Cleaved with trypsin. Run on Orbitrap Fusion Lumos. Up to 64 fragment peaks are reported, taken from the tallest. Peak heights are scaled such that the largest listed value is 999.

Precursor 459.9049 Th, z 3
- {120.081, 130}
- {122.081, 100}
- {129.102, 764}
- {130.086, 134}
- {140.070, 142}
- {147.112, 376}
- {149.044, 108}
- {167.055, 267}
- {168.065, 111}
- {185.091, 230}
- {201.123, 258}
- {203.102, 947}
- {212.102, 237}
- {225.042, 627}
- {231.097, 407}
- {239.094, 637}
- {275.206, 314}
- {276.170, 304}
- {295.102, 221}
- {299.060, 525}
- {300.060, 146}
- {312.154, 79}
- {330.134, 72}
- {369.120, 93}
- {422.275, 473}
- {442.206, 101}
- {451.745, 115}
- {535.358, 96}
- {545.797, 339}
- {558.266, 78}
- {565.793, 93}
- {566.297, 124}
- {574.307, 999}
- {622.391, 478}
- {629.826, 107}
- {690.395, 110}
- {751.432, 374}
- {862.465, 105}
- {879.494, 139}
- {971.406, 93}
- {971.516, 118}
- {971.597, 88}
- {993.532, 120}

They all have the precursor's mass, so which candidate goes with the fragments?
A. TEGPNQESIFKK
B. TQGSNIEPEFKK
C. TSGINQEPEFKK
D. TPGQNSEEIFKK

A, peptide TEGPNQESIFKK.

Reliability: near certain
Fragment assignments: 120.08: imm F | 129.10: y1-18 | 130.09: y1-17 | 147.11: y1 | 201.12: int. SI | 203.10: a2 | 212.10: int. PN | 231.10: b2 | 275.21: y2 | 276.17: int. FK | 422.28: y3 | 535.36: y4 | 545.80: y9^2 | 565.79: y10-17^2 | 566.30: y10-17^2 13C | 574.31: y10^2 | 622.39: y5 | 629.83: y11-18^2 | 751.43: y6 | 862.47: y7-17 | 879.49: y7 | 993.53: y8